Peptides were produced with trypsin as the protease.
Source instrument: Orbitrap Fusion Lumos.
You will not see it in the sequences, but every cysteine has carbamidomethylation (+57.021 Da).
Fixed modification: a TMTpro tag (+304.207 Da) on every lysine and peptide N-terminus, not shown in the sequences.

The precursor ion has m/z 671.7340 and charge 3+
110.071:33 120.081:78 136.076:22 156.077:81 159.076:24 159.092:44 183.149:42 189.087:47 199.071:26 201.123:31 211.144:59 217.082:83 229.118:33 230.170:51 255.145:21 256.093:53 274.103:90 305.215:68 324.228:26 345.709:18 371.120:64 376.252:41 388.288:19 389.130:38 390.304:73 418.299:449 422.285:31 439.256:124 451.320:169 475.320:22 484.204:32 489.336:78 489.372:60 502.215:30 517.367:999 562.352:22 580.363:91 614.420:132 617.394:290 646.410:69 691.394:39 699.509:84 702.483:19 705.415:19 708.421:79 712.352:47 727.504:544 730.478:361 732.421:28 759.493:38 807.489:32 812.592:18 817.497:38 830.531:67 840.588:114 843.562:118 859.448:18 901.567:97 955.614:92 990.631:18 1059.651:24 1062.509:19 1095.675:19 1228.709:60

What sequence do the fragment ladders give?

Converting the precursor at m/z 671.7340 (3+) to neutral mass gives 2012.180 Da.

y series (read from the C-terminus; start 19.018, water plus a proton):
y1 451.320: +432.302 = K(+304.21)
y2 580.363: +129.043 = E
y3 708.421: +128.058 = Q
y4 807.489: +99.068 = V
Gap from the last y ion to MH+: 1205.70 = a gap, left open

b ions, from the N-terminus, starting at a proton (1.007):
b1 376.252: +375.245 = A with the terminal +304.21
b2 489.336: +113.084 = L/I
b3 617.394: +128.058 = Q
b4 730.478: +113.084 = L/I
b5 843.562: +113.084 = L/I
b6 990.631: +147.069 = F

b 990.631 plus y 807.489 differs from the neutral mass plus two protons by 216.07 = maybe D + T, or E + S; order not shown

These steps get as far as ALQLLF<gap 216.07>VQEK, leaving the gaps open. Leu and Ile weigh the same, so both are written L.

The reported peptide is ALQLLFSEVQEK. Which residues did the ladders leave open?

216.07: SE, 216.075 by calculation
Whole peptide: calculated 2012.180 Da, measured 2012.180.

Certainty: very high
Fragment annotation:
ion	m/z
y1	451.32
y2	580.36
y3	708.42
y4	807.49
b1	376.25
b2	489.34
b3	617.39
b4	730.48
b5	843.56
b6	990.63
y2-H2O	562.35
y3-NH3	691.39
y3-H2O(2+)	345.71
b7-H2O	1059.65
a4	702.48
imm. F	120.08
tag ion	305.22